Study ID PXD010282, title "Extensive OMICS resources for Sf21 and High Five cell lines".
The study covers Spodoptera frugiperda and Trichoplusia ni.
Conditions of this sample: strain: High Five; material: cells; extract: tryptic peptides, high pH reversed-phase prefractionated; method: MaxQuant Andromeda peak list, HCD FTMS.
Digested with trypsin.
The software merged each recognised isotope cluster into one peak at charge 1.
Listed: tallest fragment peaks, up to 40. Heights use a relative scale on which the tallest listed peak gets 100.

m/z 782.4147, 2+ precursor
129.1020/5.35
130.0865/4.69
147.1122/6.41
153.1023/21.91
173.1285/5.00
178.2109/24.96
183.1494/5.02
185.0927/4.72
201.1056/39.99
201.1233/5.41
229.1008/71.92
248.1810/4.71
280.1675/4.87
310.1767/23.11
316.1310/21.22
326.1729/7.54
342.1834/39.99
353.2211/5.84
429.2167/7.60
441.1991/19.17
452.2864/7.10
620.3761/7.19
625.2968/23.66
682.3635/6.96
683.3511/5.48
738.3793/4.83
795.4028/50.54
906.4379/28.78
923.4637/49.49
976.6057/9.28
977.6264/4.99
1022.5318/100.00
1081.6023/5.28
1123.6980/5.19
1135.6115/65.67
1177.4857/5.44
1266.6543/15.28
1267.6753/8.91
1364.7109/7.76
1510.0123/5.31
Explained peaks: 147.1122 = y1 +K | 310.1767 = y2 +Y | 625.2968 = y4 +WE | 738.3793 = y5 +L | 795.4028 = y6 +G | 923.4637 = y7 +Q | 1022.5318 = y8 +V | 1135.6115 = y9 +I | 1266.6543 = y10 +M | 682.3635 = y11(2+) +P | 201.1233 = b2 +LS | 429.2167 = b4 +PM | 129.1020 = y1-H2O | 130.0865 = y1-NH3 | 906.4379 = y7-NH3 | 280.1675 = b3-H2O | 173.1285 = a2 | 185.0927 = int(SP) | 201.1056 = int(PM-CO) | 229.1008 = int(PM) | 316.1310 = int(WE) | 342.1834 = int(PMI)
Candidate: LSPMIVQGLWEYK
Match confidence: confident
PTMs: none; Chemical formula: C74H114N16O19S; Calculated mass: 1562.8167 Da; Precursor mass error: -1.2 ppm; Explained intensity: 78%; Bonds covered: 10 of 12; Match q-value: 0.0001; Neutral mass: 1562.815 Da; Order not fixed by the main ion series: L1-S2, W10-E11